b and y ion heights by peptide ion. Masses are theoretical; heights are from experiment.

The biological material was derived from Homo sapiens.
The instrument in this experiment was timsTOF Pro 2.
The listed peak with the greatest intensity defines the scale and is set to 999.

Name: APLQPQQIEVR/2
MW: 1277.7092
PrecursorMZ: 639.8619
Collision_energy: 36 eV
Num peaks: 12
274.187 300 y2
282.181 354 b3
403.230 351 y3
410.240 999 b4
516.314 425 y4
635.351 258 b6
644.373 396 y5
772.431 504 y6
869.484 781 y7
876.494 226 b8
997.543 255 y8
1110.627 362 y9

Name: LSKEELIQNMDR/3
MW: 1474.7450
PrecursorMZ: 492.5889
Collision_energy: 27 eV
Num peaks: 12
332.148 518 y5^2
421.186 587 y3
458.261 312 b4
535.229 532 y4
587.304 487 b5
638.322 77 y10^2
663.288 999 y5
681.838 398 y11^2
700.388 947 b6
776.372 298 y6
813.472 249 b7
1147.541 289 y9

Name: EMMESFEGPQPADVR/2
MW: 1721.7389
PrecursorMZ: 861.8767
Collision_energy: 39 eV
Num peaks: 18
274.187 449 y2
389.214 449 y3
392.131 222 b3
460.251 588 y4
521.173 279 b4
557.304 637 y5
608.205 445 b5
755.274 728 b6
782.416 999 y7
839.437 761 y8
884.316 347 b7
941.338 162 b8
968.480 196 y9
1115.548 302 y10
1166.449 249 b10
1202.580 358 y11
1331.623 38 y12
1334.539 158 b12

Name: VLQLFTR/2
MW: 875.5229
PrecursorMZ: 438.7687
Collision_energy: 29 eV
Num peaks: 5
276.167 26 y2
423.235 415 y3
536.319 669 y4
664.378 999 y5
777.462 550 y6

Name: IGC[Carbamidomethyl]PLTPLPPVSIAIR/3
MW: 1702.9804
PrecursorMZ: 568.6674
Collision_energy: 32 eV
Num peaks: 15
288.203 518 y2
331.143 408 b3
359.240 400 y3
378.242 502 y7^2
426.769 999 y8^2
428.196 242 b4
472.324 365 y4
541.280 363 b5
559.356 124 y5
642.328 292 b6
658.425 379 y6
739.381 313 b7
755.477 287 y7
852.465 171 b8
852.530 447 y8

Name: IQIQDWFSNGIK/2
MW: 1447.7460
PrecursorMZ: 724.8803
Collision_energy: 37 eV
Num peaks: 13
242.150 427 b2
355.234 999 b3
431.261 836 y4
518.293 729 y5
598.320 748 b5
665.362 792 y6
784.399 886 b6
851.441 785 y7
966.468 741 y8
1094.526 716 y9
1189.564 666 b10
1207.611 540 y10
1335.669 163 y11

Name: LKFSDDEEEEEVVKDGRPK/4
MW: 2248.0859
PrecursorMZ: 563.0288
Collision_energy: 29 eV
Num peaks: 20
389.255 581 b3
400.243 745 y7^2
418.195 999 b7^2
457.288 536 y4
482.717 831 b8^2
514.298 836 y9^2
572.315 931 y5
578.820 463 y10^2
591.314 395 b5
643.341 604 y11^2
700.410 695 y6
706.341 581 b6
707.862 640 y12^2
772.384 536 y13^2
799.478 559 y7
835.383 627 b7
887.411 477 y15^2
898.547 422 y8
930.927 545 y16^2
1093.468 368 b9

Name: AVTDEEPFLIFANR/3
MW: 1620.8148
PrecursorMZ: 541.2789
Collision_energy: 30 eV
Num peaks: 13
360.199 895 y3
489.282 754 y8^2
507.267 999 y4
620.352 895 y5
645.273 843 b6
733.436 405 y6
742.325 778 b7
880.504 207 y7
889.394 631 b8
977.557 599 y8
1002.478 415 b9
1106.599 339 y9
1235.642 335 y10

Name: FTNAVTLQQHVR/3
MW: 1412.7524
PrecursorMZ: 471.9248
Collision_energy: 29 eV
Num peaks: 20
249.123 214 b2
274.187 298 y2
363.166 144 b3
390.727 202 y6^2
411.246 277 y3
434.203 83 b4
441.251 300 y7^2
490.785 266 y8^2
526.304 279 y9^2
533.272 165 b5
539.305 611 y4
583.325 359 y10^2
633.849 267 y11^2
634.320 116 b6
667.363 999 y5
780.448 474 y6
881.495 767 y7
980.564 98 y8
1051.601 78 y9
1165.644 127 y10

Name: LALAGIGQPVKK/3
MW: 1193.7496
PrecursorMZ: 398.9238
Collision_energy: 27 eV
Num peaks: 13
275.208 247 y2
374.276 118 y3
413.761 198 y8^2
426.271 231 b5
449.279 195 y9^2
471.329 785 y4
505.821 219 y10^2
539.355 68 b6
599.388 172 y5
656.409 999 y6
769.493 367 y7
826.515 233 y8
897.552 193 y9

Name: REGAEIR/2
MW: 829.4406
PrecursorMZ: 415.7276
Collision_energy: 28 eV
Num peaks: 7
288.203 349 y2
414.210 361 b4
417.246 257 y3
543.252 319 b5
545.304 189 y5
656.336 656 b6
674.347 999 y6

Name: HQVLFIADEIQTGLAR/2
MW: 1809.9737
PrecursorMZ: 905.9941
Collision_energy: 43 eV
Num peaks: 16
266.125 664 b2
365.193 991 b3
416.262 491 y4
478.277 999 b4
517.309 326 y5
625.346 525 b5
645.368 555 y6
738.430 229 b6
887.495 313 y8
924.494 567 b8
1002.521 322 y9
1073.559 360 y10
1186.643 639 y11
1294.679 339 b11
1333.711 271 y12
1446.795 237 y13

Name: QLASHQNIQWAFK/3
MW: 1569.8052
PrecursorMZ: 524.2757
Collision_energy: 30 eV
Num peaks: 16
294.181 772 y2
365.218 430 y3
537.278 500 b5
551.298 717 y4
586.304 999 y9^2
665.337 702 b6
665.339 638 y11^2
679.356 841 y5
779.379 826 b7
792.440 371 y6
892.464 406 b8
906.483 445 y7
1020.522 346 b9
1034.542 717 y8
1171.601 420 y9
1277.639 410 b11

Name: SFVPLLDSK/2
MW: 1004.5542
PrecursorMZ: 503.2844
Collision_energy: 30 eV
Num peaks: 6
235.108 745 b2
349.172 420 y3
462.256 375 y4
575.340 237 y5
672.393 999 y6
771.461 328 y7